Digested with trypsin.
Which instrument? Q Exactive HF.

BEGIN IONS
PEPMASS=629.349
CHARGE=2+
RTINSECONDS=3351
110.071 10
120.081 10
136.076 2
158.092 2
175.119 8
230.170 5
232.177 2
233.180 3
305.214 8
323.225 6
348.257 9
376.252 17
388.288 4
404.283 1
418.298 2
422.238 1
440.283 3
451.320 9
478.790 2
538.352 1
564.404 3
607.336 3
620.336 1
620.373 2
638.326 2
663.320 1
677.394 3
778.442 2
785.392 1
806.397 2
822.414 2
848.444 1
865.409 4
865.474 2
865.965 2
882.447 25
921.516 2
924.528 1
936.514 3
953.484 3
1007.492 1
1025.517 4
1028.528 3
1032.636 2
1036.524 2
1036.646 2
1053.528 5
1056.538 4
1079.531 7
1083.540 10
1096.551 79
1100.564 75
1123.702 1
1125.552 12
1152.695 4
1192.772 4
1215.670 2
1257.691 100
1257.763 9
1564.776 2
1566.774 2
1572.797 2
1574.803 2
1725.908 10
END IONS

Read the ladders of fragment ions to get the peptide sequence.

The 2+ precursor ion, m/z 629.349, has neutral mass 1256.683 Da.

With water plus a proton (19.018) as the starting point, the y ladder from the C-terminus reads:
y1 175.119: +156.101 = R
y 638.326: +463.207 = residues left unassigned
y 785.392: +147.066 = F
y 882.447: +97.055 = P
The whole peptide (MH+) lies 375.24 above the last y ion, matching A with the terminal +304.21

b series, N-terminal end first, starting from the mass of a proton (1.007):
b1 376.252: +375.245 = A with the terminal +304.21
b3 620.373: +244.121 = a gap consistent with F + P, or L/I + M
b4 677.394: +57.021 = G
b5 778.442: +101.048 = T
b7 936.514: +158.072 = a gap consistent with A + S, or G + T
From: last b ion; to: whole peptide (MH+ - H2O); difference: 303.17 = a gap consistent with F + R

From b 936.514, y 175.119 and the neutral mass: 147.07 = F

The steps fix (tmtpro)-APFGT(158.072 Da)FR, where a mass stands for residues that they leave open.

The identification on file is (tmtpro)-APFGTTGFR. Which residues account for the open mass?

TG weighs 158.069, for the gap of 158.072.
Its calculated mass is 1256.684 Da, and the precursor gives 1256.683.

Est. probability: 99%
Peaks accounted for: immonium F at 120.081, y1-NH3 at 158.092, y1 at 175.119, tag ion at 305.214, a1 at 348.257, b1 at 376.252, b3 at 620.373, y6 at 638.326, b4 at 677.394, b5 at 778.442, y7 at 785.392, y8 at 882.447, b7 at 936.514, precursor at 1257.691